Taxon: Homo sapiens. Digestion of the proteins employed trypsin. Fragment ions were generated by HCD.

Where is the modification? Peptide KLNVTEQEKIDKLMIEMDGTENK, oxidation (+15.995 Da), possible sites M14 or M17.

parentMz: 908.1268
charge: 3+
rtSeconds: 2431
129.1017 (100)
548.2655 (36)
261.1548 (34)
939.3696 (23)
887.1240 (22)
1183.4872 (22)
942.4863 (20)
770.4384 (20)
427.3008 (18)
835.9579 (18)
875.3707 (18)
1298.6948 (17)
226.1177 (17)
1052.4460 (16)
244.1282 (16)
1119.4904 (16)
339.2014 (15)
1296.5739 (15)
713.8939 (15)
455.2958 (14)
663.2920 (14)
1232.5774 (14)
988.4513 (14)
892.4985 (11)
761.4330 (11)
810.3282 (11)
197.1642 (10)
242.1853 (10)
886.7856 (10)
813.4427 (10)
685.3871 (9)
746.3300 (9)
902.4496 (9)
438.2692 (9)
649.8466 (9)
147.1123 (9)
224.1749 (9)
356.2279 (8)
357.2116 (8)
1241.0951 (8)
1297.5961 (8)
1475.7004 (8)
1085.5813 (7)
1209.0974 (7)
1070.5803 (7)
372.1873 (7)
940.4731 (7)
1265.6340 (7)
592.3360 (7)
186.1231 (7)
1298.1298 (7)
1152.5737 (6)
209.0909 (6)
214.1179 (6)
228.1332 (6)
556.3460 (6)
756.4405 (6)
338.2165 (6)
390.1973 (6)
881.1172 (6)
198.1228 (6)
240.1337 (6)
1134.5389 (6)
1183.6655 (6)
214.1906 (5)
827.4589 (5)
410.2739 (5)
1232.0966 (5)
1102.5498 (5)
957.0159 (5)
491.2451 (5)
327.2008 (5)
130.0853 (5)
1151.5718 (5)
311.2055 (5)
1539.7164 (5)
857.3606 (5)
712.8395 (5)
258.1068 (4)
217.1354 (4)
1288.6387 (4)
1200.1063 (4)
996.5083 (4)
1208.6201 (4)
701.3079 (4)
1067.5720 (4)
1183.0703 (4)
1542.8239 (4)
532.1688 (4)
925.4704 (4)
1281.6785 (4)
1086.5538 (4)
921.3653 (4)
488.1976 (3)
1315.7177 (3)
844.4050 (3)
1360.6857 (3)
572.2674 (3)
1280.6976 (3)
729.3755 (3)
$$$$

It is on M17, making the peptide KLNVTEQEKIDKLMIEM[+15.9949]DGTENK. Compatible with b14^2 at 835.9579, y8 at 939.3696 and y9 at 1052.4460: M17. Not compatible: M14.

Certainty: secure
Assigned peaks: y1-H2O at 129.10 | y1-NH3 at 130.09 | y1 at 147.11 | int(NV-CO) at 186.12 | int(NV) at 214.12 | a2 at 214.19 | b2-H2O at 224.17 | int(LN) at 228.13 | b2 at 242.19 | y2-NH3 at 244.13 | int(EQ) at 258.11 | y2 at 261.15 | int(LNV) at 327.20 | b3-H2O at 338.22 | b3-NH3 at 339.20 | b3 at 356.23 | int(KID) at 357.21 | y3-H2O at 372.19 | y3 at 390.20 | a4 at 427.30 | b4-NH3 at 438.27 | b4 at 455.30 | int(TEQE) at 488.20 | y4 at 491.25 | y5 at 548.27 | b5 at 556.35 | b10^2 at 592.34 | b11^2 at 649.85 | y6 at 663.29 | b6 at 685.39 | y12^2 at 712.84 | b12^2 at 713.89 | y7-CH4SO at 746.33 | b13-H2O^2 at 761.43 | b13^2 at 770.44 | y7 at 810.33 | b7 at 813.44 | b14^2 at 835.96 | y8-CH4SO at 875.37 | p-CH4SO^3 at 886.79 | p-CH4SO^3 iso1 at 887.12 | b15^2 at 892.50 | p-NH3^3 at 902.45 | y8-H2O at 921.37 | y8 at 939.37 | b8 at 942.49 | b16^2 at 957.02 | y9-CH4SO at 988.45 | y9 at 1052.45 | b9 at 1070.58 | y10-CH4SO at 1119.49 | y19^2 at 1134.54 | y10 at 1183.49 | b10 at 1183.67 | y21-CH4SO^2 at 1209.10 | y21-H2O^2 at 1232.10 | y21-NH3^2 at 1232.58 | y21^2 at 1241.10 | b22^2 at 1288.64 | y11 at 1296.57 | b11 at 1298.69 | y13-CH4SO at 1475.70